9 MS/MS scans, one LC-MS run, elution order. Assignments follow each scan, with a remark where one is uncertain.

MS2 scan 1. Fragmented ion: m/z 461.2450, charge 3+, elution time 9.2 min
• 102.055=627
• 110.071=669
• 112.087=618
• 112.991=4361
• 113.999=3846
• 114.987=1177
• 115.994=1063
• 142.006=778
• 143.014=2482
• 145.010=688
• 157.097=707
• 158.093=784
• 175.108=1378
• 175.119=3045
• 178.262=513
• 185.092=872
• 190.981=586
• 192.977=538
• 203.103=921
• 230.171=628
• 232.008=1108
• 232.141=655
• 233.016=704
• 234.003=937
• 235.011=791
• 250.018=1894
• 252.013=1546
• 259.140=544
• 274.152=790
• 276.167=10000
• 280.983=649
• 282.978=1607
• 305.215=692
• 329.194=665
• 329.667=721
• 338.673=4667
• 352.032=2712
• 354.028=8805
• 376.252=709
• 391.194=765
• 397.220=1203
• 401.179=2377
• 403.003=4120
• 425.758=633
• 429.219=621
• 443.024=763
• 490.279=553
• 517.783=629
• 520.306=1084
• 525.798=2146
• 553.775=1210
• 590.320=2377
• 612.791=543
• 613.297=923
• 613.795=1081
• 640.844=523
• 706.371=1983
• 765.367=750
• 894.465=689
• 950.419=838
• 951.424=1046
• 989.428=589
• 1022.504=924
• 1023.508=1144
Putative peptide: (tmtpro)-ASGADQ(deam)RDTR
Certainty: likely
Lower-ranked matches: (tmtpro)-ASGADQRDTR with an M+1 precursor, long shot
Peak labels for the leading candidate:
imm. R-NH3 112.087
y1-NH3 158.093
y1 175.119
y2-NH3 259.140
y4(2+) 274.152
y2 276.167
cleaved tag 305.215
y5-H2O(2+) 329.667
y5(2+) 338.673
b1 376.252
y3 391.194
internal-DQ(deam)R 401.179
b3 520.306
b8(2+) 553.775
b5 706.371
y9-NH3 989.428

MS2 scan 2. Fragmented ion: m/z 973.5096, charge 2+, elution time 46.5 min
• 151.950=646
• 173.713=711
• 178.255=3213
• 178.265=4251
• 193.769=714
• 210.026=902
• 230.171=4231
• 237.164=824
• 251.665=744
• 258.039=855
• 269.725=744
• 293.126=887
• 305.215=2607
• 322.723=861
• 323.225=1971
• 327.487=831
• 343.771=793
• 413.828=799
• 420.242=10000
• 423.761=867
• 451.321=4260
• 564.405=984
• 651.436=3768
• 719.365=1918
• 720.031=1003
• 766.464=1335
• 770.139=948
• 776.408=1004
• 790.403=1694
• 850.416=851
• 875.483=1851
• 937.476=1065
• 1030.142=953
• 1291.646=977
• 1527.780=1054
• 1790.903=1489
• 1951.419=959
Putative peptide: (tmtpro)-N(deam)GNQAFNEDSLK(tmtpro)
Certainty: near certain
Chemical formula: C71[13C]14H134N18[15N]4O29; Calculated mass: 1945.0038 Da; Precursor error: +0.4 ppm
Peak labels:
cleaved tag 305.215
b1 420.242
y1 451.321
y2 564.405
y3 651.436
b4 719.365
y4 766.464
b5 790.403
b6 937.476

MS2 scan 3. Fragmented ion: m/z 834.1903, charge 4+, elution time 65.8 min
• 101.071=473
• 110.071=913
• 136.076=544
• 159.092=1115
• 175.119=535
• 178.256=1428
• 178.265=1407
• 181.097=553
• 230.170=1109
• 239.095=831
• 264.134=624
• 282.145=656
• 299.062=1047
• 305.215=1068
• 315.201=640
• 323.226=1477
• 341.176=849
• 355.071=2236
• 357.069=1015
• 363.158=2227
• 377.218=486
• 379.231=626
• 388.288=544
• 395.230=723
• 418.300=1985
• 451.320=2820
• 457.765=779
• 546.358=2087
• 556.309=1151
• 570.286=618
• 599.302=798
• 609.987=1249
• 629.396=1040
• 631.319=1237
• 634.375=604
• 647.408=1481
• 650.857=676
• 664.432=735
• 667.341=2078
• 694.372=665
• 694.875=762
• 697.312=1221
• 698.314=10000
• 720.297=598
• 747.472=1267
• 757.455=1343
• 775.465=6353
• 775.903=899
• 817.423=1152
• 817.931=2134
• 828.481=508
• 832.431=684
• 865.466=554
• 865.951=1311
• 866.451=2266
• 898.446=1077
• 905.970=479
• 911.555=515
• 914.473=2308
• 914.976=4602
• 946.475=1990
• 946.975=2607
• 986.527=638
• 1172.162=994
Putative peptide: (tmtpro)-LQTQPPSLSGQPPM(ox)YSGTLDC(cam)FRK(tmtpro) with an M+1 precursor
Certainty: likely
Lower-ranked matches: (tmtpro)-LQTQPPSLSGQPP(ox)MYSGTLDC(cam)FRK(tmtpro) with an M+1 precursor, long shot; (tmtpro)-LQTQPPSLSGQP(ox)PMYSGTLDC(cam)FRK(tmtpro) with an M+1 precursor, long shot
Peak labels for the leading candidate:
imm. Q 101.071
imm. Y 136.076
internal-PPS-H2O 264.134
internal-PPS 282.145
cleaved tag 305.215
internal-PPSL 395.230
b1 418.300
y1 451.320
y4(2+) 457.765
b2 546.358
internal-PSLSGQ 570.286
b3-H2O 629.396
y13(3+) 631.319
b3 647.408
y8(2+) 650.857
y9(2+) 694.372
y9(2+) iso1 694.875
a4 747.472
b4-H2O 757.455
b4 775.465
y10(2+) 775.903
y13-CH4SO(2+) 914.473
y13-CH4SO(2+) iso1 914.976
y13(2+) 946.475
y13(2+) iso1 946.975

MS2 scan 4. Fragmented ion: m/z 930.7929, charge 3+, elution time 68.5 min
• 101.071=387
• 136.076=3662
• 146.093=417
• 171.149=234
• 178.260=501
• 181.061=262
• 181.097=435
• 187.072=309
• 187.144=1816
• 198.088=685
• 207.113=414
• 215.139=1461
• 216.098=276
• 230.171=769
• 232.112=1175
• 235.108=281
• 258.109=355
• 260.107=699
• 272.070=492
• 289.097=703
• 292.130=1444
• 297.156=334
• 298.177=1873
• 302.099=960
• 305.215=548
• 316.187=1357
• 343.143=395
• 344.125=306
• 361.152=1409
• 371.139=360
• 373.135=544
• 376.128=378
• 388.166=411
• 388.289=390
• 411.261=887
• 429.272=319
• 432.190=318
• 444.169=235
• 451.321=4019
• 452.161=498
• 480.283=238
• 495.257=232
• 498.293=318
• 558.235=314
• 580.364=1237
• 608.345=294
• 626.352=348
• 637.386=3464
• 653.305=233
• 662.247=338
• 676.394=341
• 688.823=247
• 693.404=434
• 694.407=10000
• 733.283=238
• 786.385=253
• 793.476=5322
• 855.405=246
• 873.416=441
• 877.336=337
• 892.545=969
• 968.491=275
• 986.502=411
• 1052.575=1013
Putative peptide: TLTISQC(cam)SLADDAAYQC(cam)VVGGEK(tmtpro)
Certainty: very likely
Chemical formula: C111[13C]7H193N29[15N]2O42S2; Calculated mass: 2789.3536 Da; Precursor error: +1.2 ppm
Peak labels:
imm. Q 101.071
imm. Y 136.076
internal-AD 187.072
a2 187.144
internal-SQ-H2O 198.088
internal-AY-CO 207.113
b2 215.139
internal-SQ 216.098
internal-C(cam)V-CO 232.112
internal-AY 235.108
internal-DAA 258.109
internal-C(cam)V 260.107
internal-QC(cam) 289.097
internal-YQ 292.130
b3-H2O 298.177
internal-ADD 302.099
cleaved tag 305.215
b3 316.187
internal-C(cam)SL-H2O 343.143
internal-C(cam)SL 361.152
internal-ADDA 373.135
internal-SQC(cam) 376.128
internal-QC(cam)V 388.166
b4-H2O 411.261
b4 429.272
internal-C(cam)SLA 432.190
y1 451.321
internal-YQC(cam) 452.161
b5-H2O 498.293
y2 580.364
b6-H2O 626.352
y3 637.386
y4-H2O 676.394
y4 694.407
b7-H2O 786.385
y5 793.476
b8-H2O 873.416
y6 892.545
b9-H2O 986.502
y7 1052.575

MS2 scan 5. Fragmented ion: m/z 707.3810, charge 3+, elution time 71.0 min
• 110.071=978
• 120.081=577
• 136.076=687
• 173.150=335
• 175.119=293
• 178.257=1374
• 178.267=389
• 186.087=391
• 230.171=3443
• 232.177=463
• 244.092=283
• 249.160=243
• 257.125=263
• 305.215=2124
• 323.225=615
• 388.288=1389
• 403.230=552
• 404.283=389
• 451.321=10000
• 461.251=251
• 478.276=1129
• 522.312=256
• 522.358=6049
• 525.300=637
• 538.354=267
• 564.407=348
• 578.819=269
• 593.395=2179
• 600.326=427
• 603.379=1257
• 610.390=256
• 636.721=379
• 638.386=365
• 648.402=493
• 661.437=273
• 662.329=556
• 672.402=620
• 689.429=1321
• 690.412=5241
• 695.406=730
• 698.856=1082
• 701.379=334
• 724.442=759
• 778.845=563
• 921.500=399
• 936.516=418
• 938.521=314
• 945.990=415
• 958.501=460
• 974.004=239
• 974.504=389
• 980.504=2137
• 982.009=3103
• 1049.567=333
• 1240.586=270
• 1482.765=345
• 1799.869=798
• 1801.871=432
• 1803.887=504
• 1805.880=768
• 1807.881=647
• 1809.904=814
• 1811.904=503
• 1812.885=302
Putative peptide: (tmtpro)-GYLGPEQLPDC(cam)LK(tmtpro) and a sodium ion in place of a proton (+21.982 Da), position not fixed by the fragments
Certainty: very likely
Peak labels:
imm. Y 136.076
cleaved tag 305.215
y1 451.321
b2 525.300
y2 564.407
y7(2+) 600.326
a3 610.390
b3 638.386
b4 695.406
precursor-H2O(3+) 701.379
y3 724.442
b6 921.500
y5 958.501
b7 1049.567
y10 1482.765

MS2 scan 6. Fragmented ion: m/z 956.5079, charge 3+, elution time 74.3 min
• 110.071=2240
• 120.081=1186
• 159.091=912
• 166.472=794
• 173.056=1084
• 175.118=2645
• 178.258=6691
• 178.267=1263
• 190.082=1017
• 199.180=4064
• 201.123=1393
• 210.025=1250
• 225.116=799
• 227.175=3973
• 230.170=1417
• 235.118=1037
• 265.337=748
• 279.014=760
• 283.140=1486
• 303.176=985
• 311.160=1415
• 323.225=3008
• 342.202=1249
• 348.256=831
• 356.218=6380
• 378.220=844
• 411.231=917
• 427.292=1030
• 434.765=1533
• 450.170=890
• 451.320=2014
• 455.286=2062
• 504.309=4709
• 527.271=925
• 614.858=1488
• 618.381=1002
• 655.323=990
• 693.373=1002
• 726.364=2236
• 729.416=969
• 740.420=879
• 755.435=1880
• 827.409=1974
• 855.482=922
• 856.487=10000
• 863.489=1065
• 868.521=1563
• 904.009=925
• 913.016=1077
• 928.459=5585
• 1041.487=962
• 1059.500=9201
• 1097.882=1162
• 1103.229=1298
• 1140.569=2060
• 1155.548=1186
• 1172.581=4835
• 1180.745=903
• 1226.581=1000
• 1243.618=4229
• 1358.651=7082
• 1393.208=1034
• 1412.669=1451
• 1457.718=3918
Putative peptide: (tmtpro)-AGAPPGLFNVVQGGAATGQFLC(cam)HHR with an M+1 precursor
Certainty: very likely
Chemical formula: C121[13C]7H197N37[15N]2O34S; Calculated mass: 2865.4781 Da
Peak labels:
imm. H 110.071
imm. F 120.081
y1 175.118
a1 348.256
b3 504.309
b6 755.435
b7 868.521
y9 1155.548
y10 1226.581

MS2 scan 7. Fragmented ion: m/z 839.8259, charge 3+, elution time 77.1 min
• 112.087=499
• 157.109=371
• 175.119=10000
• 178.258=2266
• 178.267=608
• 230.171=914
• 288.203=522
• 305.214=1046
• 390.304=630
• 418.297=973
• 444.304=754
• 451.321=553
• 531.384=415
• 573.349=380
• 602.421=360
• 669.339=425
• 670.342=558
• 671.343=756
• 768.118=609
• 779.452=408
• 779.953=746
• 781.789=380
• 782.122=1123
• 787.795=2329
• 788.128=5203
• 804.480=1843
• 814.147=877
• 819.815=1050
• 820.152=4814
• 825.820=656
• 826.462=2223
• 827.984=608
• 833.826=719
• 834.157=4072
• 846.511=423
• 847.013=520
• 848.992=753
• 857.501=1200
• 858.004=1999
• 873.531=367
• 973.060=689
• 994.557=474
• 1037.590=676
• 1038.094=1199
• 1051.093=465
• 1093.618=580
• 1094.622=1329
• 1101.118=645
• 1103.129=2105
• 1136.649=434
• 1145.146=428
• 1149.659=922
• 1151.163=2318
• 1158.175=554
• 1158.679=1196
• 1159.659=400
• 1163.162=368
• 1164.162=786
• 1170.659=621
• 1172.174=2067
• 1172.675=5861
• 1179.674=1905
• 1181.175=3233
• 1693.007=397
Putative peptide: (tmtpro)-ILASDK(tmtpro)PYILAEELRR plus a sodium ion in place of a proton (+21.982 Da), site not determined
Certainty: toss-up
Peak labels:
imm. R-NH3 112.087
y1-H2O 157.109
y1 175.119
cleaved tag 305.214
a1 390.304
b1 418.297
y3 444.304
b2 531.384
y4 573.349
b3 602.421
b5 826.462
precursor-H2O(3+) 833.826
precursor-NH3(3+) 834.157
y11(2+) 846.511
y11(2+) iso1 847.013
b12(2+) 973.060
b13(2+) 1037.590
b13(2+) iso1 1038.094
b15-H2O(2+) 1163.162
b15(2+) 1172.174

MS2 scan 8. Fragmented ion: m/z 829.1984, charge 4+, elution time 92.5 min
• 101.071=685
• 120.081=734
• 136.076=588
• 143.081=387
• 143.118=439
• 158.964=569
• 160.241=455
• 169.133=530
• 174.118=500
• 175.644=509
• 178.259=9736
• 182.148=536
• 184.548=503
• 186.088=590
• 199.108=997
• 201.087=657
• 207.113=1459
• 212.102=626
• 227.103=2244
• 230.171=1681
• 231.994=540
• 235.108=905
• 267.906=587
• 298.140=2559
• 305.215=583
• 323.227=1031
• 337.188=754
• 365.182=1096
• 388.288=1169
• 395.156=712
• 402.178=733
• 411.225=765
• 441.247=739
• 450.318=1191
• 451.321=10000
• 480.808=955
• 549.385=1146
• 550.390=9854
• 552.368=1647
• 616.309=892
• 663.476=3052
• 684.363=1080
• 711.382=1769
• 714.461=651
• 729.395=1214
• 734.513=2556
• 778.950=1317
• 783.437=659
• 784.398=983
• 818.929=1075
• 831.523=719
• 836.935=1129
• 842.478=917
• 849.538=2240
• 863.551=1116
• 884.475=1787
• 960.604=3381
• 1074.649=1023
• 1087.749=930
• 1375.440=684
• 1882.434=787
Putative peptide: SFQGPVLIGSAQGGVNIEDVAAENPEAIVK(tmtpro)
Certainty: very likely
Chemical formula: C140[13C]7H238N36[15N]2O48; Calculated mass: 3312.7526 Da; Precursor error: +3.6 ppm
Peak labels:
imm. Q 101.071
imm. F 120.081
internal-AA 143.081
internal-QG 186.088
internal-PE-CO 199.108
internal-AE 201.087
a2 207.113
internal-NP 212.102
internal-PE 227.103
b2 235.108
internal-PEA 298.140
cleaved tag 305.215
b4-H2O 402.178
internal-PEAI 411.225
y1 451.321
y6(2+) 480.808
y2 550.390
b6 616.309
y3 663.476
b7-H2O 711.382
b7 729.395
y4 734.513
b8 842.478
y5 863.551
y6 960.604
y7 1074.649

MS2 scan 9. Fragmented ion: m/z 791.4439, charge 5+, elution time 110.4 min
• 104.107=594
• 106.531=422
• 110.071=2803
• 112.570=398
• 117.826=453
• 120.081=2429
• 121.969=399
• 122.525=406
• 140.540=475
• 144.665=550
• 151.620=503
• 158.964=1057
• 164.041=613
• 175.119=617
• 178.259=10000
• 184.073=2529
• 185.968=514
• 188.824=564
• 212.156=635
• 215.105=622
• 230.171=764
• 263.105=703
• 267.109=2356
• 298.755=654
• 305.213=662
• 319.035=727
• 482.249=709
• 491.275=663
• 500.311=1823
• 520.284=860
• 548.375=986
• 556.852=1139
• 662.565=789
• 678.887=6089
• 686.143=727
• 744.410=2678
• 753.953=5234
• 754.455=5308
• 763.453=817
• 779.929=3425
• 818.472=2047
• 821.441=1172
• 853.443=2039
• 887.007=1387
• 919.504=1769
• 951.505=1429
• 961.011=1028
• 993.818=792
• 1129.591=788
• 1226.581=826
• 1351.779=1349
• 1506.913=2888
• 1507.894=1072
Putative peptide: (tmtpro)-FDK(tmtpro)IEDMAM(ox)LTFLHEPAVLYNLK(tmtpro)ER with an M+1 precursor
Certainty: very likely
Chemical formula: C162[13C]21H290N36[15N]6O49S2; Calculated mass: 3951.1460 Da
Peak labels:
imm. H 110.071
imm. F 120.081
y1 175.119
internal-HE 267.109
cleaved tag 305.213
b3(2+) 500.311
b4(2+) 556.852
b6(2+) 678.887
b7(2+) 744.410
y10(2+) 753.953
y10(2+) iso1 754.455
b8(2+) 779.929
y11(2+) 818.472
b9(2+) 853.443
y12(2+) 887.007
b11-H2O(2+) 951.505
y10 1506.913

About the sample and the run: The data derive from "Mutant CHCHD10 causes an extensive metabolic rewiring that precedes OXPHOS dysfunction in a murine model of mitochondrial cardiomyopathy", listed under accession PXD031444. The material is from Mus musculus. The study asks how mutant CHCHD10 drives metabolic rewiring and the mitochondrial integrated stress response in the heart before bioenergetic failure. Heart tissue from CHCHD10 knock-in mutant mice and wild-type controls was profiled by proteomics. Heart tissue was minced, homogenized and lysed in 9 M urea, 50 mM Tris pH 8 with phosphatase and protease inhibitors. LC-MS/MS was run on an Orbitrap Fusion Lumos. Sample details: material: heart. For digestion, trypsin was used. Spectra from Orbitrap Fusion Lumos, fragmentation method HCD.